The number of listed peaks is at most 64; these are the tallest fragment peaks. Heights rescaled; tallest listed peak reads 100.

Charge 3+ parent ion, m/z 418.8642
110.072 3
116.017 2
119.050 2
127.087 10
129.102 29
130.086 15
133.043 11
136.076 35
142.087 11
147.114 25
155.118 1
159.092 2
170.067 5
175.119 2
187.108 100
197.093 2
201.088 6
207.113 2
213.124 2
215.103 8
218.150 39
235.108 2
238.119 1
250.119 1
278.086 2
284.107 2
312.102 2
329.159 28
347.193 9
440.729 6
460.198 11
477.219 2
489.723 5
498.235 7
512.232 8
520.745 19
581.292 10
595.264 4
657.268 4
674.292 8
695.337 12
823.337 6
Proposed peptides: {"DVC(cam)K(cam)NYAEAK": "90%"}
Modified residues: carbamidomethylation on C3 and carbamidomethylation on K4 | Calculated monoisotopic mass: 1253.5710 Da | Explained intensity: 78% | Cleavages seen: 7 of 9 | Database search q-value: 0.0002 | Source protein: Albumin (ALB, P02768) | Position in protein: 338-347 | Taxon: Homo sapiens | Order taken from the database: D1-V2, Y6-A7
Fragment annotation:
y1-H2O: 129.102
y1-NH3: 130.086
C(cam) immonium: 133.043
Y immonium: 136.076
y1: 147.114
a2: 187.108
b2-H2O: 197.093
internal AE: 201.088
internal YA-CO: 207.113
b2: 215.103
y2: 218.150
internal YA: 235.108
y3: 347.193
y7(2+): 440.729
internal C(cam)K(cam)N: 460.198
y8-NH3(2+): 512.232
y8(2+): 520.745
y5: 581.292
b5-NH3: 657.268
b5: 674.292
y6: 695.337

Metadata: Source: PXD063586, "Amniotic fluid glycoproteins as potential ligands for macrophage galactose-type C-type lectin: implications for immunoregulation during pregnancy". Source organism: Homo sapiens. The study tests whether human amniotic fluid glycoproteins bind the macrophage galactose-type C-type lectin (MGL, CLEC10A), a possible immunoregulatory route during pregnancy. Amniotic fluid proteins were isolated by MGL pull-down and by the GalNAc-binding lectins WFL and VVL, and identified by LC-MS/MS. MGL-isolated proteins were also separated by gel into fractions. Conditions of this sample: material: amniotic fluid. Peptides were produced with trypsin as the protease. Data were collected on Orbitrap Exploris 480.